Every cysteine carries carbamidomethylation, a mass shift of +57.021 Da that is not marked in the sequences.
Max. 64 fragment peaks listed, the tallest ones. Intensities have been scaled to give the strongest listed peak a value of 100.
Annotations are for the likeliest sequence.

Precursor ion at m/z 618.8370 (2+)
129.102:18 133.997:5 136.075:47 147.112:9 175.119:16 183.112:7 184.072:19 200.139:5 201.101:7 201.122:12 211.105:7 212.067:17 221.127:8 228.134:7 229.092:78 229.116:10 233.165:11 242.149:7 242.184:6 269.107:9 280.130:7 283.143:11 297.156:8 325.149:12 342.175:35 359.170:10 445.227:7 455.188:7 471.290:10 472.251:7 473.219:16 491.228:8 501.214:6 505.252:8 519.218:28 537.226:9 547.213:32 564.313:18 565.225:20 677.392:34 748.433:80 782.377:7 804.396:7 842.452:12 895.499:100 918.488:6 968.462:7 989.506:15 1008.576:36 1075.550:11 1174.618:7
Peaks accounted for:
175.12	y_1
200.14	internal NL-CO
201.10	a_2
212.07	b_2-NH3
228.13	internal NL
229.09	b_2
325.15	b_3-NH3
342.18	b_3
564.31	y_4
677.39	y_5
748.43	y_6
895.50	y_7
1008.58	y_8
Plausible peptides:
* NNLFALELFR (confidence 99%)
Molecular formula: C58H89N15O15; Theoretical neutral mass: 1235.6663 Da; Share of listed intensity explained: 50%; Cleavages seen: 6 of 9; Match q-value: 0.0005; From protein: Leukocyte elastase inhibitor (Serpinb1, G3GWX6)

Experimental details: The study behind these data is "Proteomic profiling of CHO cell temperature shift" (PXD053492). The sample was obtained from Cricetulus griseus. Conditions of this sample: strain: CHO-K1 (monoclonal antibody producing); material: cells; medium: SFM-II; treatment: temperature shift to 31 °C. The proteins had been digested by trypsin. Instrument and fragmentation method: Orbitrap Eclipse, HCD.